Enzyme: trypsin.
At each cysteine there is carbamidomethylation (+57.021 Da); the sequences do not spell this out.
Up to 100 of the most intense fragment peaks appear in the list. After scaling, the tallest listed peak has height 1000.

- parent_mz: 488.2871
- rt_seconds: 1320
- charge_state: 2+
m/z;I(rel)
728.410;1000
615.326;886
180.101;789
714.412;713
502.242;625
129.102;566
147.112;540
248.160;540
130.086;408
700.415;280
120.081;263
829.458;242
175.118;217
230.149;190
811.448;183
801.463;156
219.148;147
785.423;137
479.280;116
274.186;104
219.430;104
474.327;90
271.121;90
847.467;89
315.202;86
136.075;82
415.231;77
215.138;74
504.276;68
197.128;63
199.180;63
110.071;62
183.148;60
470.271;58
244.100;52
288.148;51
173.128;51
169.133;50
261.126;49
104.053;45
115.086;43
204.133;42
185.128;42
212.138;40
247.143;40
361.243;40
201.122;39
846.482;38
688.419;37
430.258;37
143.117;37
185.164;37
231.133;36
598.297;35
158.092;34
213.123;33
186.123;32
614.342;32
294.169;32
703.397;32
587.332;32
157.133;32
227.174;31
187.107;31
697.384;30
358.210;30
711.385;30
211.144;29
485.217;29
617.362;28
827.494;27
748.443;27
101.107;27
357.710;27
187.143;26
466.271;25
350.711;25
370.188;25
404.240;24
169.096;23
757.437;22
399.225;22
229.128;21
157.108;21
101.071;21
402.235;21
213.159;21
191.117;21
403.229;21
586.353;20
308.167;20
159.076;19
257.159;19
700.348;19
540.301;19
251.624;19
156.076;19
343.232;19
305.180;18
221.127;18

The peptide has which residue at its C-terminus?
That is lysine (K).

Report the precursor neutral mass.
Computed: 974.560 Da. Method: (m/z − 1.00728) × 2.

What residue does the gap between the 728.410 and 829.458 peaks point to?
Gap 101.048: threonine (T), residue mass 101.048.

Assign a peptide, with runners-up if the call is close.
MRVDLLTK
Conf.: 0.98
Alternative assignments: -

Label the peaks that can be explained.
147.112	y1
248.160	y2
361.243	y3
474.327	y4
688.419	y6
288.148	b2
502.242	b4
251.624	b4(2+)
615.326	b5
308.167	b5(2+)
728.410	b6
829.458	b7
415.231	b7(2+)
129.102	y1-H2O
130.086	y1-NH3
230.149	y2-H2O
231.133	y2-NH3
343.232	y3-H2O
827.494	y7-NH3
271.121	b2-NH3
370.188	b3-NH3
485.217	b4-NH3
598.297	b5-NH3
711.385	b6-NH3
811.448	b7-H2O
587.332	a5
700.415	a6
801.463	a7
479.280	precursor-H2O(2+)
187.143	LT-CO internal
197.128	LT-H2O internal
199.180	LL-CO internal
215.138	LT internal
227.174	LL internal
101.107	immonium K
104.053	immonium M

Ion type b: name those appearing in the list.
b2, b4, b5, b6 and b7.

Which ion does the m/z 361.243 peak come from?
The ion y3 accounts for m/z 361.243: the last 3 residues (LTK), charge 1+.

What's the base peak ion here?
The ion b6 accounts for m/z 728.410: the first 6 residues (MRVDLL), charge 1+.

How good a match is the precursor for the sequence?
Error +1.4 ppm vs. calculated m/z 488.2864.